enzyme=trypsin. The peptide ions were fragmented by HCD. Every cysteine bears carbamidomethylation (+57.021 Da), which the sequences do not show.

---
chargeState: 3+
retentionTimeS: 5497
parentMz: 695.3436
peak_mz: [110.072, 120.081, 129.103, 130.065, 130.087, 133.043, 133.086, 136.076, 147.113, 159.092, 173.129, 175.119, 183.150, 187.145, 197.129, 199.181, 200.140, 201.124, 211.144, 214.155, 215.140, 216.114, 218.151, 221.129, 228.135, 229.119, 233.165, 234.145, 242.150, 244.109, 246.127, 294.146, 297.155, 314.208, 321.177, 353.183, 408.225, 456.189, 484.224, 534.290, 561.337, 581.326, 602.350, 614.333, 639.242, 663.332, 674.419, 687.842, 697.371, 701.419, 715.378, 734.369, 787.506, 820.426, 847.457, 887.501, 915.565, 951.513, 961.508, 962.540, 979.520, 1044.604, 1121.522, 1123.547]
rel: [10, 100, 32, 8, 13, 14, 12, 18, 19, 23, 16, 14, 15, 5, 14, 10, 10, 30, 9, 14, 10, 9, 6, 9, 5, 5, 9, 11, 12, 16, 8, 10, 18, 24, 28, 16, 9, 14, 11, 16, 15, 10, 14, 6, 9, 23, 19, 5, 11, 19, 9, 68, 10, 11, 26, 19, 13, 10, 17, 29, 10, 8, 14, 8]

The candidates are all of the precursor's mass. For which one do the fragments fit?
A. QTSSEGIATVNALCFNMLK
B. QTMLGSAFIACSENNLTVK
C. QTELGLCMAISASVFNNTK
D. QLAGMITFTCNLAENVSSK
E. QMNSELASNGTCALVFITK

Pick D, QLAGMITFTCNLAENVSSK. Ion types: b and y; matched: 1 for A, 1 for B, 1 for C, 11 for D and 1 for E.

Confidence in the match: confident, 99%
Fragment ions:
120.081 → imm. F
129.103 → y1-H2O
130.087 → y1-NH3
133.043 → imm. C(cam)
147.113 → y1
187.145 → int. IT-CO
197.129 → int. IT-H2O
200.140 → int. NL-CO
214.155 → a2
215.140 → int. IT
228.135 → int. NL
234.145 → y2
242.150 → b2
321.177 → y3
353.183 → b4-NH3
484.224 → b5-NH3
534.290 → y5
614.333 → b6
663.332 → y6
697.371 → b7-H2O
715.378 → b7
734.369 → y7
847.457 → y8
1121.522 → y10